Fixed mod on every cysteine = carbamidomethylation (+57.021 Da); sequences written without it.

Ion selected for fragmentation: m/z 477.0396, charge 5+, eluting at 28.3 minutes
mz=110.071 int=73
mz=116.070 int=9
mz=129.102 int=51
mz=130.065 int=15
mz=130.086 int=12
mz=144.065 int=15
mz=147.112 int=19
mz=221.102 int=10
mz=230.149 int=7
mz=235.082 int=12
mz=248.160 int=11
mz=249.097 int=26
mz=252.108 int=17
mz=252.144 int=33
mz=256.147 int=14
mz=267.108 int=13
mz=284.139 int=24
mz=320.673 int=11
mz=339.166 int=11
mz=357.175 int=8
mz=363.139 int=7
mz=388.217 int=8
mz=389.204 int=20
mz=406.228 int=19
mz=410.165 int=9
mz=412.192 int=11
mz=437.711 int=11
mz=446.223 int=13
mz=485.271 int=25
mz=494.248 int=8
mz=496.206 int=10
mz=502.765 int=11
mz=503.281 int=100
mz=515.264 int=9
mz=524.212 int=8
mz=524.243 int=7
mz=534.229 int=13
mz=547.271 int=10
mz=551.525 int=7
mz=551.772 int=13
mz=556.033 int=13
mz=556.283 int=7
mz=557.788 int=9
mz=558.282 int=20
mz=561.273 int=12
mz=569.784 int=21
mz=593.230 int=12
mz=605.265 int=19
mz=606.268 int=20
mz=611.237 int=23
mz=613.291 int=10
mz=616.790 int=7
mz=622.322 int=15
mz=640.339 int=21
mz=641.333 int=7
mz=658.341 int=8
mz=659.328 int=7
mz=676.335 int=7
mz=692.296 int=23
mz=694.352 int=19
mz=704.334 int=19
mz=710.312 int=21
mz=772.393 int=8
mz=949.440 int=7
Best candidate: [+42.0106]-TEHNSVKPWQQLNHHPGTTK
Match probability: 99%
Chemical formula: C104H157N33O32
Calculated monoisotopic mass: 2380.1672 Da
Share of listed intensity explained: 72%
Backbone bonds with an ion: 15 of 19
From protein: Probable tubulin polyglutamylase TTLL2 (TTLL2, Q9BWV7)
Position in protein: 133-152
Organism: Homo sapiens
Measured neutral mass: 2380.162 Da
Fragment annotation:
503.281,y5
110.071,H immonium
129.102,y1-H2O
252.144,y5^2
249.097,int(EH-H2O)
485.271,y5-H2O
284.139,int(PW)
692.296,b6-H2O
611.237,b5
710.312,b6
640.339,y6
389.204,y7^2
558.282,y10-NH3^2
406.228,y4
147.112,y1
252.108,int(HN)
622.322,y6-H2O
144.065,b1
446.223,y8^2
267.108,int(EH)
130.086,y1-NH3
561.273,b9^2
593.230,b5-H2O
437.711,y8-NH3^2
320.673,y6^2
248.160,y2
502.765,y9^2
515.264,y13^3
116.070,a1
557.788,y10-H2O^2
410.165,b3
524.212,b4
772.393,y13^2
494.248,y9-NH3^2
357.175,int(PGTT)
388.217,y4-H2O
556.283,int(WQQL)
616.790,b10-NH3^2
230.149,y2-H2O
659.328,b16^3

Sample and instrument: Biological source: Homo sapiens. Fragmentation = HCD.